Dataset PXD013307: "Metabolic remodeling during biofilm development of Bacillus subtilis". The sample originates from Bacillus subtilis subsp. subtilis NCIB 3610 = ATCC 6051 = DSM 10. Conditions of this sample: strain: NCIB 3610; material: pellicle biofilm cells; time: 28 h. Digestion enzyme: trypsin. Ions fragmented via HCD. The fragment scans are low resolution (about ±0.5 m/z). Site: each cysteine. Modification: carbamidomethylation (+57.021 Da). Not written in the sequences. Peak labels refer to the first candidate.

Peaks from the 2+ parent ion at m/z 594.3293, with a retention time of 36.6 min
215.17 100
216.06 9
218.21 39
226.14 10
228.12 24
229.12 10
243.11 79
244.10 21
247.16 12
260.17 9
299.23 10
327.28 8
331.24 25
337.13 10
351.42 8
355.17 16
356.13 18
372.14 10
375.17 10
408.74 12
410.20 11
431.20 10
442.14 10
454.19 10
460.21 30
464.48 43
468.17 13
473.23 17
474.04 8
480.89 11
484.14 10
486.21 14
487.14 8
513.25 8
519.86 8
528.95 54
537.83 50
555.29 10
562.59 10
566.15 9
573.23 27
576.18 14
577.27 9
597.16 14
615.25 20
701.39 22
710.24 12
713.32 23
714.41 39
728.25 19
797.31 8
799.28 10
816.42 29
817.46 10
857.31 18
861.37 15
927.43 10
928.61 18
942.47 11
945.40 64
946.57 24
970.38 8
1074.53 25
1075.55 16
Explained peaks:
215.17: a2
243.11: b2
945.40: y8
528.95: y9-H2O^2
537.83: y9^2
218.21: y2
460.21: y4
816.42: y7
573.23: y5
1074.53: y9
331.24: y3
946.57: y8 M+1
701.39: y6
615.25: b5
728.25: b6
857.31: b7
473.23: y8^2
1075.55: y9 M+1
597.16: b5-H2O
408.74: y7^2
710.24: b6-H2O
942.47: a8
372.14: b3
817.46: y7 M+1
555.29: y5-H2O
927.43: y8-H2O
970.38: b8
351.42: y6^2
487.14: b4
Rank 1: LEEDKIELAK [99%]
Formula: C52H90N12O19
Explained intensity: 62%
Bonds covered: 8 of 9
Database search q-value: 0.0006
Protein match: Phosphoglycerate kinase (pgk, P40924)
Taxon: Bacillus subtilis
Precursor neutral mass: 1186.644 Da
Order not shown by the fragments: A9-K10